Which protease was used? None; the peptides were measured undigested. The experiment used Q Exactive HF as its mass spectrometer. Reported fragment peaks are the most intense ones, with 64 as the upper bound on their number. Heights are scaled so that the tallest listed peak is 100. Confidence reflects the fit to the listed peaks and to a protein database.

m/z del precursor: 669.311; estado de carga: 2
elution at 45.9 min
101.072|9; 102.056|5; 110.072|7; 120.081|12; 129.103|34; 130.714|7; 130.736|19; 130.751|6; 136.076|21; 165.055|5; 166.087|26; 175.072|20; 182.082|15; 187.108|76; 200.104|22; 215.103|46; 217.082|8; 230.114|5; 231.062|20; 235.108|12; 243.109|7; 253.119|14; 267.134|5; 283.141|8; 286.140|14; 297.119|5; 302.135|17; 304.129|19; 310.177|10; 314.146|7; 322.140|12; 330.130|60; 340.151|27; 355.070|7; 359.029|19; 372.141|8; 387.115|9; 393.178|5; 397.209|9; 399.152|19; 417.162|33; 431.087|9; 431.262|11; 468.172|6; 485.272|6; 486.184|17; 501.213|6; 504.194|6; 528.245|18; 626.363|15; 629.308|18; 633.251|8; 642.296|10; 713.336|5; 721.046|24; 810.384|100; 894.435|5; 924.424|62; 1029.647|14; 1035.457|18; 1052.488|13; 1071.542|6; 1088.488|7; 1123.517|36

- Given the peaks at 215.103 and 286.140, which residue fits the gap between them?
  For a gap of 71.037, the match is alanine (A), with residue mass 71.037.

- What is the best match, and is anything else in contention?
  DVAQNPANMSKY (confidence 99%)

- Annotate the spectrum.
  101.072 immonium Q | 136.076 immonium Y | 182.082 y1 | 187.108 a2 | 200.104 AQ internal | 215.103 b2 | 243.109 QN internal | 283.141 NPA internal | 286.140 b3 | 310.177 y2 | 314.146 AQN internal | 397.209 y3 | 501.213 PANMS internal | 528.245 b5 | 629.308 PANMSK internal | 642.296 y5 | 713.336 y6 | 810.384 b8 | 924.424 y8 | 1035.457 y9-17 | 1052.488 y9 | 1123.517 y10

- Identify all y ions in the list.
  y1, y2, y3, y5, y6, y8, y9 and y10.